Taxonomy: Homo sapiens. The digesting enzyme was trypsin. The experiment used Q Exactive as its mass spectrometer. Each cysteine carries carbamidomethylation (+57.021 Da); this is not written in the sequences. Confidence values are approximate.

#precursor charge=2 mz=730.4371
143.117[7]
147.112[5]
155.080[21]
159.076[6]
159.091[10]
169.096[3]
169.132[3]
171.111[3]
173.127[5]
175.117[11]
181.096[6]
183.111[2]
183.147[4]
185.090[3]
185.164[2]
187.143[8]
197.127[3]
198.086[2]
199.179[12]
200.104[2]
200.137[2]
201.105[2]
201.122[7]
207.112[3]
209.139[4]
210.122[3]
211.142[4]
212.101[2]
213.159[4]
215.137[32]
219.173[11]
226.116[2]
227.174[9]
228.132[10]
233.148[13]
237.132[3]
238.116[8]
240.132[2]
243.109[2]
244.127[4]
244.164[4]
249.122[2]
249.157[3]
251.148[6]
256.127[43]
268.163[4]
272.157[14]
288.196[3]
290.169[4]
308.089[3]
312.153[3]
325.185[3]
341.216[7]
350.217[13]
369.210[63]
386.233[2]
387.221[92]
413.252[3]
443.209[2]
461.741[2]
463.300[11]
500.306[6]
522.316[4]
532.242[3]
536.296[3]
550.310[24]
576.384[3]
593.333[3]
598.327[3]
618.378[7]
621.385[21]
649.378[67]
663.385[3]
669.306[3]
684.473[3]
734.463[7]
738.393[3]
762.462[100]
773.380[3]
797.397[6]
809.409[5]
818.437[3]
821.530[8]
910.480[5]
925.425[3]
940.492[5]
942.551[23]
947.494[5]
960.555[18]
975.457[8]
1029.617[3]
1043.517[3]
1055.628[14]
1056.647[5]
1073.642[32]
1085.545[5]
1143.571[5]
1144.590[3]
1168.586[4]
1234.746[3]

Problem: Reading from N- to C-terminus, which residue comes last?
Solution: Leucine or isoleucine, L/I.

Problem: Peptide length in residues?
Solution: 13 residues long.

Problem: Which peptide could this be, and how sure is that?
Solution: LWLHVLPTLPGTL (98%)

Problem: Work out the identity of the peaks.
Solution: internal PG at 155.080 | internal GT at 159.076 | immonium W at 159.091 | internal LP-CO at 183.147 | internal VL-CO at 185.164 | internal HV-CO at 209.139 | internal LP at 211.142 | internal VL at 213.159 | y(2)-H2O at 215.137 | y(2) at 233.148 | internal HV at 237.132 | internal PGT-H2O at 238.116 | internal LH at 251.148 | internal PGT at 256.127 | internal LPG at 268.163 | y(3)-H2O at 272.157 | y(3) at 290.169 | internal LHV at 350.217 | y(4)-H2O at 369.210 | y(4) at 387.221 | b(3) at 413.252 | internal LHVL at 463.300 | y(5) at 500.306 | a(4) at 522.316 | internal WLHV at 536.296 | b(4) at 550.310 | a(5) at 621.385 | b(5) at 649.378 | a(6) at 734.463 | b(6) at 762.462 | b(8)-H2O at 942.551 | b(8) at 960.555 | b(9)-H2O at 1055.628 | b(9) at 1073.642

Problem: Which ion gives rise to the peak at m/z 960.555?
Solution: The signal at m/z 960.555 is annotated b(8): the first 8 residues (LWLHVLPT), charge 1+.